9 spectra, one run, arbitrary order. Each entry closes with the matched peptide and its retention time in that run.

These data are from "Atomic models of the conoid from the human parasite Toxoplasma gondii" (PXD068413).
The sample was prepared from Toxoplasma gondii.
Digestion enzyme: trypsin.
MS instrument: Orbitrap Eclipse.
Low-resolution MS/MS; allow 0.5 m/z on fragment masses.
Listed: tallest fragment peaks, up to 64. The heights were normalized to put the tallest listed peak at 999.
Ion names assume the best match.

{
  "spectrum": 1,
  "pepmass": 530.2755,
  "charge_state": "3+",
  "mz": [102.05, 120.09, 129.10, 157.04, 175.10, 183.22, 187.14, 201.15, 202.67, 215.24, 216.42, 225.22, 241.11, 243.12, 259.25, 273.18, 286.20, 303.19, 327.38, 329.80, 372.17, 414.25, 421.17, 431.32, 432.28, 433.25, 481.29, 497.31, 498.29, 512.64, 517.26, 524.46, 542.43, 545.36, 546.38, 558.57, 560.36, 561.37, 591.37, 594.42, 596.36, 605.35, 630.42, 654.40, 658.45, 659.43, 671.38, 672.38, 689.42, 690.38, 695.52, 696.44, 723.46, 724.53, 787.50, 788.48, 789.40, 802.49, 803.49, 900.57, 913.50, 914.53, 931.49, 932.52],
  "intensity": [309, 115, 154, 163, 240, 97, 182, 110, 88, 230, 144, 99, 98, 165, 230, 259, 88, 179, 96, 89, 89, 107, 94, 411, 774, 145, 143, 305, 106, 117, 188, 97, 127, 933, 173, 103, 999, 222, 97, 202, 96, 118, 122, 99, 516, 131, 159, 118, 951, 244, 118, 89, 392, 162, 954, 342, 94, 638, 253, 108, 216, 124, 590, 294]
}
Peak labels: 175.10 (y1 +R); 303.19 (y2 +Q); 431.32 (y3 +Q); 560.36 (y4 +E); 689.42 (y5 +E); 802.49 (y6 +L); 931.49 (y7 +E); 432.28 (b3 +RM[Oxidation]Q); 545.36 (b4 +L); 273.18 (b4^2+); 658.45 (b5 +L); 329.80 (b5^2+); 787.50 (b6 +E); 900.57 (b7 +L); 671.38 (y5-H2O); 129.10 (a1); 630.42 (a5); 286.20 (b2-H2O or y2-NH3); 414.25 (b3-H2O or y3-NH3); 524.46 (prec-H2O^3+); 433.25 (b3 iso1); 546.38 (b4 iso1); 561.37 (y4 iso1); 659.43 (b5 iso1); 690.38 (y5 iso1); 788.48 (b6 iso1); 803.49 (y6 iso1); 932.52 (y7 iso1)
Call: RM[Oxidation]QLLELEEQQR
ID confidence: 0.99
Recorded at 34.5 min

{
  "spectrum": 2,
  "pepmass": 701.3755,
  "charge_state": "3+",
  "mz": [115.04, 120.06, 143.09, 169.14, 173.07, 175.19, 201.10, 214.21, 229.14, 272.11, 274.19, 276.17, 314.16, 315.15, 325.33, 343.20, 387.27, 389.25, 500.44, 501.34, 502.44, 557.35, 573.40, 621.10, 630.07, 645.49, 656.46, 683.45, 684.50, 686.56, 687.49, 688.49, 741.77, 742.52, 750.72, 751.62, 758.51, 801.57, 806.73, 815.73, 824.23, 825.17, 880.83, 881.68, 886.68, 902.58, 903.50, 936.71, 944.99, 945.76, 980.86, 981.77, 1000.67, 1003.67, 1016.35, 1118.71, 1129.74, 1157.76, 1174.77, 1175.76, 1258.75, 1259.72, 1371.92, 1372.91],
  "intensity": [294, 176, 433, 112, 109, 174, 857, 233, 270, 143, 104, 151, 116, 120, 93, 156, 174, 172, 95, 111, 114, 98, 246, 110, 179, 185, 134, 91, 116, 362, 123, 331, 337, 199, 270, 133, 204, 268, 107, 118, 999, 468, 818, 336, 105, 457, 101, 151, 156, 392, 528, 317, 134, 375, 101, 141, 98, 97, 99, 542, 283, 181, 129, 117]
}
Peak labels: 175.19 (y1 +R); 387.27 (y3 +VL); 645.49 (y5 +EE); 758.51 (y6 +I); 886.68 (y7 +K); 1000.67 (y8 +N); 1129.74 (y9 +E); 1258.75 (y10 +E); 630.07 (y10^2+); 1371.92 (y11 +I); 686.56 (y11^2+); 750.72 (y12^2+ +Q); 824.23 (y13^2+ +F); 880.83 (y14^2+ +L); 944.99 (y15^2+ +E); 980.86 (y16^2+ +A); 1016.35 (y17^2+ +A); 143.09 (b2 +AA); 214.21 (b3 +A); 343.20 (b4 +E); 120.06 (F immonium); 1259.72 (y10 iso1); 1372.91 (y11 iso1)
Call: AAAELFQIEENKIEEVLR
ID confidence: 0.99
Recorded at 92.2 min

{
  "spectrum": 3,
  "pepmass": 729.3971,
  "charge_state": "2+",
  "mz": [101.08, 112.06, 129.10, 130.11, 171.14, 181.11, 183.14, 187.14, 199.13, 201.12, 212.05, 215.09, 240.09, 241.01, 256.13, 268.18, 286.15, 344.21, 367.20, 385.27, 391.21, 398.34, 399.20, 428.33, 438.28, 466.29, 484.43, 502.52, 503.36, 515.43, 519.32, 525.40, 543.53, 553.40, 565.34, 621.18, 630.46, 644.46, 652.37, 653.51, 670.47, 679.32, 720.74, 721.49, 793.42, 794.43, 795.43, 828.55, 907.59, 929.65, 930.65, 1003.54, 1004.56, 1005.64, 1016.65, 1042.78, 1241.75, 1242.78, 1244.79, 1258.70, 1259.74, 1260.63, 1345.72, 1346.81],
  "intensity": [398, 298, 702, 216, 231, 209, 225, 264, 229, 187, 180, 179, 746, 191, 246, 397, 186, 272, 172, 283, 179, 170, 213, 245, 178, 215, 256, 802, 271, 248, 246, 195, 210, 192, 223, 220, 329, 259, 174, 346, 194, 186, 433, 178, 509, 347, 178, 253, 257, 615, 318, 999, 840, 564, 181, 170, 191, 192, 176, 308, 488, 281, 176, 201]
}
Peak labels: 428.33 (y4); 515.43 (y5 +S); 644.46 (y6 +E); 828.55 (y8 +AL); 929.65 (y9 +T); 1042.78 (y10 +I); 1242.78 (y12 +AE); 630.46 (b6); 129.10 (y1-H2O); 199.13 (b2-NH3); 398.34 (b4-H2O); 399.20 (b4-NH3); 101.08 (a1); 720.74 (prec-H2O^2+); 930.65 (y9 iso1)
Call: QSAEITALESPAIK
ID confidence: 0.98
Recorded at 56.6 min

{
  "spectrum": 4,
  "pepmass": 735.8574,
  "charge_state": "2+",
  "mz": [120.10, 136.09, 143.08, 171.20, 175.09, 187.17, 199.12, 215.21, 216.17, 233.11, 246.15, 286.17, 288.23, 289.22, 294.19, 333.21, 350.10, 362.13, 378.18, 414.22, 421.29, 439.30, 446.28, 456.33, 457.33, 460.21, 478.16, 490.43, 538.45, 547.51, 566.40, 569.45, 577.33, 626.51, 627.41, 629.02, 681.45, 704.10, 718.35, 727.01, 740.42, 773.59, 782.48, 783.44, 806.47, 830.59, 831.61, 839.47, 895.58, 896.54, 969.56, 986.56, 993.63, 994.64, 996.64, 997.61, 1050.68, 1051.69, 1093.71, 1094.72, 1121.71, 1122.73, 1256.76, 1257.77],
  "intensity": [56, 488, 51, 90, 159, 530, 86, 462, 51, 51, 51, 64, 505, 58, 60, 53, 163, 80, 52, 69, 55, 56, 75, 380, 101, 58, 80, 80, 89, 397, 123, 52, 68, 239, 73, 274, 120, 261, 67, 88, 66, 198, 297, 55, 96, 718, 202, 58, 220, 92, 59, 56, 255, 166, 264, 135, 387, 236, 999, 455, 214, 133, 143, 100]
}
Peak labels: 246.15 (y2 +AR); 456.33 (y4 +PL); 569.45 (y5 +L); 626.51 (y6 +G); 773.59 (y7 +F); 830.59 (y8 +G); 993.63 (y9 +Y); 1050.68 (y10 +G); 1121.71 (y11 +A); 350.10 (b3 +SDM[Oxidation]); 421.29 (b4 +A); 478.16 (b5 +G); 439.30 (y4-NH3); 460.21 (b5-H2O); 175.09 (a2 or y1); 727.01 (prec-H2O^2+); 120.10 (F immonium); 136.09 (Y immonium); 457.33 (y4 iso1); 627.41 (y6 iso1); 831.61 (y8 iso1); 994.64 (y9 iso1); 1051.69 (y10 iso1); 1122.73 (y11 iso1)
Call: SDM[Oxidation]AGYGFGLPLAR
ID confidence: 0.99
Recorded at 73.5 min

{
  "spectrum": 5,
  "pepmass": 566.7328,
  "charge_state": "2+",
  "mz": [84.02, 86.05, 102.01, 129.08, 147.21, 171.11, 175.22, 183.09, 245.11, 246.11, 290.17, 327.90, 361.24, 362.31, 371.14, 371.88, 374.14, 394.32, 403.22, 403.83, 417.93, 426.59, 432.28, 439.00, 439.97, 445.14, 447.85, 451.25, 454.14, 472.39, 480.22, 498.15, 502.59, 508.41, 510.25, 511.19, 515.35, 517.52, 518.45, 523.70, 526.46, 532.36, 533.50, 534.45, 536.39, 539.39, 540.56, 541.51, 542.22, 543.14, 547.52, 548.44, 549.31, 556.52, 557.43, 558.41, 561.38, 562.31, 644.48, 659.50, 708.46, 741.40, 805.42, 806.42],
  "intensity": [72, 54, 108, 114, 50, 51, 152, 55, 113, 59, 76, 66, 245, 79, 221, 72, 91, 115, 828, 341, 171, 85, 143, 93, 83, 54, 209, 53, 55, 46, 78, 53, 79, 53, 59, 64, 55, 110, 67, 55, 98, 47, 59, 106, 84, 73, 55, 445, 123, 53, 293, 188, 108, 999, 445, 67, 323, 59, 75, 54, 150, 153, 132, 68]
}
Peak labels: 175.22 (y1 +R); 290.17 (y2 +D); 361.24 (y3 +A); 432.28 (y4 +A); 561.38 (y5 +E); 708.46 (y6 +M[Oxidation]); 805.42 (y7 +P); 403.22 (y7^2+); 84.02 (a1); 171.11 (a2); 362.31 (y3 iso1); 562.31 (y5 iso1); 806.42 (y7 iso1)
Call: [Gln->pyro-Glu]-QSEPM[Oxidation]EAADR
ID confidence: 0.99
Recorded at 16.5 min

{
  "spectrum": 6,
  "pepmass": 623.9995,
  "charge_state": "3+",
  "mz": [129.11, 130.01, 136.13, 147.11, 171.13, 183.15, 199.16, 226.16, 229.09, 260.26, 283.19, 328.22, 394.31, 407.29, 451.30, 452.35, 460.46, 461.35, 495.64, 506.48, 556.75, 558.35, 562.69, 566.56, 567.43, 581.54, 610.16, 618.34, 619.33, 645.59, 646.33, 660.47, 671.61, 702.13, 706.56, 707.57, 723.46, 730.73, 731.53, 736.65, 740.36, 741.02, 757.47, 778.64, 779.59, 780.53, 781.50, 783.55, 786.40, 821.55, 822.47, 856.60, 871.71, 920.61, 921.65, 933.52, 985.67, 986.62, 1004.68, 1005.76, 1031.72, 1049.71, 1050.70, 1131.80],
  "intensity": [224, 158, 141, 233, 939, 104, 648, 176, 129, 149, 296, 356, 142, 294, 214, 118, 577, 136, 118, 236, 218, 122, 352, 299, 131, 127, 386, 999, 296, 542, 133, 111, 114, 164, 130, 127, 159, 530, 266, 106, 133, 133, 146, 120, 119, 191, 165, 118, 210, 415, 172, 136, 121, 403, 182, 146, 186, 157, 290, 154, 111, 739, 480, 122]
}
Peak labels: 147.11 (y1 +K); 260.26 (y2 +L); 460.46 (y7^2+); 1131.80 (y9 +PD); 566.56 (y9^2+); 610.16 (y10^2+ +S); 645.59 (y11^2+ +A); 702.13 (y12^2+ +L); 730.73 (y13^2+ +G); 562.69 (y15^3+ +PQ); 871.71 (y16^2+ +G); 283.19 (b3 +QGP); 129.11 (y1-H2O); 740.36 (b14-H2O^2+); 581.54 (y16^3+ or b6); 618.34 (prec-H2O^3+)
Call: QGPQGLASPDFRDQILK
ID confidence: 0.99
Recorded at 62.7 min

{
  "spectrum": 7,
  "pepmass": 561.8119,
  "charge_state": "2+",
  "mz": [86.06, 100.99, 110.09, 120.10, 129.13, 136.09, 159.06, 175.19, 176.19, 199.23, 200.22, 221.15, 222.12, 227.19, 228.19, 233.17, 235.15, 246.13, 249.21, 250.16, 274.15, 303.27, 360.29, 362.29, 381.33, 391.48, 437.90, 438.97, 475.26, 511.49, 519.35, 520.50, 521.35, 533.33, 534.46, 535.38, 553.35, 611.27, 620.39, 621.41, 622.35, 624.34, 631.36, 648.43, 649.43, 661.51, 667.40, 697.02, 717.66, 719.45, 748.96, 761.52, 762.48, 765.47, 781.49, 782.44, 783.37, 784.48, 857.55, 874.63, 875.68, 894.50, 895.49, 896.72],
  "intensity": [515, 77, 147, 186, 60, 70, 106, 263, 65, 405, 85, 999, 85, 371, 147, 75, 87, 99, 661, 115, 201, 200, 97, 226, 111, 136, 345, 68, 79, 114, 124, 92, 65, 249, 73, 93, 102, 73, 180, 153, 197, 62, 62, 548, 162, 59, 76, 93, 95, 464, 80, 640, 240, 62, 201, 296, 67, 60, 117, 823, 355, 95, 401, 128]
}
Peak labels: 175.19 (y1 +R); 303.27 (y2 +K); 533.33 (y4 +TE); 648.43 (y5 +D); 761.52 (y6 +L); 381.33 (y6^2+); 874.63 (y7 +L); 437.90 (y7^2+); 511.49 (y8^2+ +F); 249.21 (b2 +TF); 362.29 (b3 +L); 475.26 (b4 +L); 631.36 (y5-NH3); 857.55 (y7-NH3); 221.15 (a2); 86.06 (L/I immonium); 120.10 (F immonium); 534.46 (y4 iso1); 649.43 (y5 iso1); 762.48 (y6 iso1); 875.68 (y7 iso1)
Call: TFLLDTEKR
ID confidence: 0.99
Recorded at 32.8 min

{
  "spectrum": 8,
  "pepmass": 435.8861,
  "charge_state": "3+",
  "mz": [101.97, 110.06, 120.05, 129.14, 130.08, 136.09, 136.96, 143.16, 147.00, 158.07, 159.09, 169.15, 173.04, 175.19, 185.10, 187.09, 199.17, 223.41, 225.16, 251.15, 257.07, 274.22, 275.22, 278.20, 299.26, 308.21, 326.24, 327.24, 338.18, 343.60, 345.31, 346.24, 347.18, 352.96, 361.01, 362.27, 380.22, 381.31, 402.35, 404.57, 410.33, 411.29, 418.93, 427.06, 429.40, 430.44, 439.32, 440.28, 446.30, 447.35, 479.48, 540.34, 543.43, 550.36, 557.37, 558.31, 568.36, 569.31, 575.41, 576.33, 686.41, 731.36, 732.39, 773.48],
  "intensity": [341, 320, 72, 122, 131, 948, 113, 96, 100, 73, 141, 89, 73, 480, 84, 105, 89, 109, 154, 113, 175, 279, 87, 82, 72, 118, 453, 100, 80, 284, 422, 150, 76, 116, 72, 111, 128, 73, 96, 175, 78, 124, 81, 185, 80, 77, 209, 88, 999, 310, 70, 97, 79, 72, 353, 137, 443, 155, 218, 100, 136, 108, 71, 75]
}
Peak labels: 175.19 (y1 +R); 274.22 (y2 +V); 345.31 (y3 +A); 446.30 (y4 +T); 575.41 (y5 +E); 326.24 (b3 +TSH); 439.32 (b4 +I); 568.36 (b5 +E); 731.36 (b6 +Y); 158.07 (y1-NH3); 429.40 (y4-NH3); 308.21 (b3-H2O); 411.29 (a4); 110.06 (H immonium); 136.09 (Y immonium); 447.35 (y4 iso1); 569.31 (b5 iso1); 576.33 (y5 iso1)
Call: TSHIEYETAVR
ID confidence: 0.99
Recorded at 19.1 min

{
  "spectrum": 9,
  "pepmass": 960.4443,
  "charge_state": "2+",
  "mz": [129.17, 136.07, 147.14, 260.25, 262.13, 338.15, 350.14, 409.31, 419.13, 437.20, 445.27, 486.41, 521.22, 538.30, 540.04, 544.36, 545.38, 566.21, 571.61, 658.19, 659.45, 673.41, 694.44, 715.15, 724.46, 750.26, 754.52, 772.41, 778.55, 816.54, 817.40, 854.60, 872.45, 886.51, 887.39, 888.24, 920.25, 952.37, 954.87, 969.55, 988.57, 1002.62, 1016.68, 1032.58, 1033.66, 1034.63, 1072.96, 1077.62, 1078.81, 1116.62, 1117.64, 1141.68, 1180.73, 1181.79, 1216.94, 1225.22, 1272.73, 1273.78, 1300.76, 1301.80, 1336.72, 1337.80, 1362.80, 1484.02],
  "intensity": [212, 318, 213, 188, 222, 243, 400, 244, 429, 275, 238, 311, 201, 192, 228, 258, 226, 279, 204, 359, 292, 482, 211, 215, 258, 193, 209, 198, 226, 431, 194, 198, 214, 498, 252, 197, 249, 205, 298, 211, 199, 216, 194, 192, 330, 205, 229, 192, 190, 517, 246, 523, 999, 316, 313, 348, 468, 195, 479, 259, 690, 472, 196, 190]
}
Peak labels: 147.14 (y1 +K); 260.25 (y2 +L); 544.36 (y5 +NGL); 673.41 (y6 +E); 772.41 (y7 +V); 886.51 (y8 +N); 1033.66 (y9 +M[Oxidation]); 1180.73 (y10 +F); 1336.72 (y12 +GV); 350.14 (b3 +DSM[Oxidation]); 437.20 (b4 +S); 129.17 (y1-H2O); 754.52 (y7-H2O); 419.13 (b4-H2O); 566.21 (b5-H2O); 1034.63 (y9 iso1); 1181.79 (y10 iso1); 1337.80 (y12 iso1)
Call: DSM[Oxidation]SFGVFM[Oxidation]NVENGLLK
ID confidence: 0.99
Recorded at 90.0 min